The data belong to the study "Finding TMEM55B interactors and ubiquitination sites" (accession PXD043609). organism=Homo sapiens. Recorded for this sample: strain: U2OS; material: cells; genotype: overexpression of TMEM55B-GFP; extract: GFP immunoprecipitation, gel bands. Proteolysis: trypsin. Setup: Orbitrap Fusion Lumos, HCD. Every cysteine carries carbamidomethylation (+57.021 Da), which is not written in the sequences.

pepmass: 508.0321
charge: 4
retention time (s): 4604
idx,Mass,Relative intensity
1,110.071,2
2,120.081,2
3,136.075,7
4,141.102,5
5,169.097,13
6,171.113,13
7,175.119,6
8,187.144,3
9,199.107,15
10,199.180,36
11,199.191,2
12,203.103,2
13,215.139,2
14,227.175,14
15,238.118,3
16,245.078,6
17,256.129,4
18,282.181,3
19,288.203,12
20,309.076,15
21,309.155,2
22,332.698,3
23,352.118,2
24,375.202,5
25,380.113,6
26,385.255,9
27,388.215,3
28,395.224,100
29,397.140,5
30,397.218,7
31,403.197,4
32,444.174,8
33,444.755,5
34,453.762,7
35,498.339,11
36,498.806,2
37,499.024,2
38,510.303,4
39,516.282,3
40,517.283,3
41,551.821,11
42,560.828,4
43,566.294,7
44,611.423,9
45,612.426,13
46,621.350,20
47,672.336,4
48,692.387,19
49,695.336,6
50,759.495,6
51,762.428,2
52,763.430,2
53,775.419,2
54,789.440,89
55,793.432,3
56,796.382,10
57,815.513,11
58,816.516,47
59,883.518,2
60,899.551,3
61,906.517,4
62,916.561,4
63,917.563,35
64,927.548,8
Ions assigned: 692.387: b6; 288.203: y2; 551.821: b10-H2O++; 796.382: y6; 136.075: imm Y; 566.294: y4; 453.762: b8++; 397.218: b7++; 175.119: y1; 695.336: y5; 444.755: b8-H2O++; 510.303: b9++; 906.517: b8; 560.828: b10++; 388.215: b7-H2O++; 793.432: b7; 775.419: b7-H2O; 110.071: imm H
Potential peptides:
* HRLDGITLLTLTEYDLR (very strong)
Mods: none | Chemical formula: C90H149N25O28 | Monoisotopic mass: 2028.1004 Da | Error: -0.5 ppm | Share of listed intensity explained: 18% | Protein: Sphingomyelin synthase-related protein 1 (SAMD8, Q96LT4) | Protein positions: 37-53